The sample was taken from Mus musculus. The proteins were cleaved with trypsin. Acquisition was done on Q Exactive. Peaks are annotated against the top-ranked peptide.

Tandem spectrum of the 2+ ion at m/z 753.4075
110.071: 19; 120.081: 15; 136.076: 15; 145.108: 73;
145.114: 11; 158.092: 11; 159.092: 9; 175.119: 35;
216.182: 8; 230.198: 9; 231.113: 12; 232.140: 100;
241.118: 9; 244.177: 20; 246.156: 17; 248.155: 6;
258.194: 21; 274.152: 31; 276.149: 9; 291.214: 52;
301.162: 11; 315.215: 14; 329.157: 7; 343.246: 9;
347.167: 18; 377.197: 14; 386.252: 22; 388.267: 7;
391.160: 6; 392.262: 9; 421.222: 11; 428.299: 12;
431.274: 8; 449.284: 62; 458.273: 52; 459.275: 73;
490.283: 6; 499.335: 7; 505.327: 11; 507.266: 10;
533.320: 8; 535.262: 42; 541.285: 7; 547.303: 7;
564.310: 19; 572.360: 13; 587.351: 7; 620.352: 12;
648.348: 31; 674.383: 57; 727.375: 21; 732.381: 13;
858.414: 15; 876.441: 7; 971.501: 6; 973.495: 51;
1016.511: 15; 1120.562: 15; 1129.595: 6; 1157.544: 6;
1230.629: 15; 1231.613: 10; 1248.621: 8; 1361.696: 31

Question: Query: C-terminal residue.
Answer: It is arginine (R).

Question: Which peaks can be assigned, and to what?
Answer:
m/z 175.119: y1
m/z 587.351: y5
m/z 674.383: y6
m/z 876.441: y8
m/z 973.495: y9
m/z 1120.562: y10
m/z 1248.621: y11
m/z 258.194: b1
m/z 386.252: b2
m/z 533.320: b3
m/z 1016.511: b8
m/z 158.092: y1-NH3
m/z 230.198: a1
m/z 505.327: a3
m/z 120.081: imm(F)
m/z 145.108: tag ion

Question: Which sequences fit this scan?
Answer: [+144.1021]-LQFPSDSPTLTR, near certain

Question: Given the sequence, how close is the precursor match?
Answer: m/z (calc) = 753.4076; error = -0.2 ppm.

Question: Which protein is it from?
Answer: Tubulin-specific chaperone E (Tbce, Q8CIV8), residues 191 to 202.